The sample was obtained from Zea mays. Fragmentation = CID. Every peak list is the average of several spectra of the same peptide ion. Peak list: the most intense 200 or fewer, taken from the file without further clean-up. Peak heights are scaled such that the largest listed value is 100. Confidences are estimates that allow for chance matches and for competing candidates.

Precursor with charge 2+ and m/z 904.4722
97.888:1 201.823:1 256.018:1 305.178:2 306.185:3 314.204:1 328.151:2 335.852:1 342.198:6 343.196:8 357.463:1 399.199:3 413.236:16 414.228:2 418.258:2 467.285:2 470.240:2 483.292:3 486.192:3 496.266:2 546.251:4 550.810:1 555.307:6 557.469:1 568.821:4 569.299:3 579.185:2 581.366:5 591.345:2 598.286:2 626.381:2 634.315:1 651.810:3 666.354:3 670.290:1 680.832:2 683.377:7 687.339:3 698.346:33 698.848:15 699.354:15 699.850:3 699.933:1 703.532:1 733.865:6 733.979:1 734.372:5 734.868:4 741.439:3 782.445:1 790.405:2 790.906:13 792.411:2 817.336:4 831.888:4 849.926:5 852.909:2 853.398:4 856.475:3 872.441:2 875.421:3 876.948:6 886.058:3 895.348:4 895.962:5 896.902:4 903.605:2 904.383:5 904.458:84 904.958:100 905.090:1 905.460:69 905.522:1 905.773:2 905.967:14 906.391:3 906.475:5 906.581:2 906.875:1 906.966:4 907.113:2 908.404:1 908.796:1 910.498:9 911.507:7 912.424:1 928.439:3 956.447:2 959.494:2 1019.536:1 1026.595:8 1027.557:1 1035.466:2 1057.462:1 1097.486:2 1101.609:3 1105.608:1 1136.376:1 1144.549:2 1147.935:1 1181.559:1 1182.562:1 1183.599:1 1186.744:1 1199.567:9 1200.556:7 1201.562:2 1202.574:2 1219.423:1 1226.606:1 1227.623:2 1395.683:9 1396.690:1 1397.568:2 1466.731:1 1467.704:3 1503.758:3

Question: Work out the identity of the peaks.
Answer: y3 305.178, y4 418.258, y5 555.307, y6 683.377, y7 782.445, y9 910.498, y11 1199.567, y13 1395.683, y13²⁺ 698.346, y14 1466.731, y14²⁺ 733.865, y15²⁺ 790.405, b3 342.198, b4 413.236, b14 1503.758, y6-NH3 666.354, y11-H2O 1181.559, b6-H2O 591.345, a3 314.204, prec-NH3²⁺ 895.962, prec²⁺ 904.458, PVC[Carbamidomethyl]E internal 486.192, y13²⁺ isotope 698.848, y13²⁺ 2nd isotope 699.354, y13²⁺ 3rd isotope 699.850, y14²⁺ isotope 734.372, y14²⁺ 2nd isotope 734.868, prec²⁺ isotope 904.958, prec²⁺ 2nd isotope 905.460, prec²⁺ 3rd isotope 905.967, y9 isotope 911.507, y11-H2O isotope 1182.562, y11 isotope 1200.556, y11 2nd isotope 1201.562, y11 3rd isotope 1202.574, y13 isotope 1396.690

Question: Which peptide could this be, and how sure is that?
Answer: IDIAPVC[Carbamidomethyl]EGAVQHIASK - firm, 99%